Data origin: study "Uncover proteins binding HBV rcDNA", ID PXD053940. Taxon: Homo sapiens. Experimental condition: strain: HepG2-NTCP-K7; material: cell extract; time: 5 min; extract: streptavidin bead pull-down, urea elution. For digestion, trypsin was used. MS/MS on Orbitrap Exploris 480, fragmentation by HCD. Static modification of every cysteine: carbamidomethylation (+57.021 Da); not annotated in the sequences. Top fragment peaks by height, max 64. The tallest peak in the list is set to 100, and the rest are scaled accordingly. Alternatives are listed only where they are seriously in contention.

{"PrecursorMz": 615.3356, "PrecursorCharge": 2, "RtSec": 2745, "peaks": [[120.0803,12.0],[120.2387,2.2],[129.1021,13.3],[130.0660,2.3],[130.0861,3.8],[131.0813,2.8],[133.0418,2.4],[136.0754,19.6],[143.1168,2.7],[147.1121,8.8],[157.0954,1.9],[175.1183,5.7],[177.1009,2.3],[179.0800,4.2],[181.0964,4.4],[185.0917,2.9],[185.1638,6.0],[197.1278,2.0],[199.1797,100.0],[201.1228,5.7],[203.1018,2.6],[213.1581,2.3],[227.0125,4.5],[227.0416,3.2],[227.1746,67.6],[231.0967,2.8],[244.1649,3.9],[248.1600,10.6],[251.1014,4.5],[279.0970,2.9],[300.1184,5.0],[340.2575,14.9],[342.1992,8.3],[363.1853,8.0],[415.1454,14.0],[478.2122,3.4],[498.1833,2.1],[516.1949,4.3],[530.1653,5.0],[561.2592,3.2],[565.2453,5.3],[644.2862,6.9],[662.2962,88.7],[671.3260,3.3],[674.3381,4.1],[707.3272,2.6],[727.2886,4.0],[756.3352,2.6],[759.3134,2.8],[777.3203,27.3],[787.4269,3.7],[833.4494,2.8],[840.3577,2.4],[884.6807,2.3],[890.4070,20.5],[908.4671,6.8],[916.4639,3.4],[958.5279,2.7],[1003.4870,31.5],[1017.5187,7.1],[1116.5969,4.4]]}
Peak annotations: 147.11 y1, 248.16 y2, 363.19 y3, 478.21 y4, 565.25 y5, 662.30 y6, 777.32 y7, 890.41 y8, 1003.49 y9, 227.17 b2, 340.26 b3, 129.10 y1-18, 130.09 y1-17, 644.29 y6-18, 759.31 y7-18, 199.18 a2, 157.10 internal PS-28, 185.09 internal PS, 300.12 internal DPS, 342.20 internal LLD, 415.15 internal DPSD, 516.19 internal PSDDT
Likeliest peptide: LILLDPSDDTK
Assignment confidence: 99%
Modified residues: none
Mass error: +1.3 ppm
Peptide ends: one end was not made by the enzyme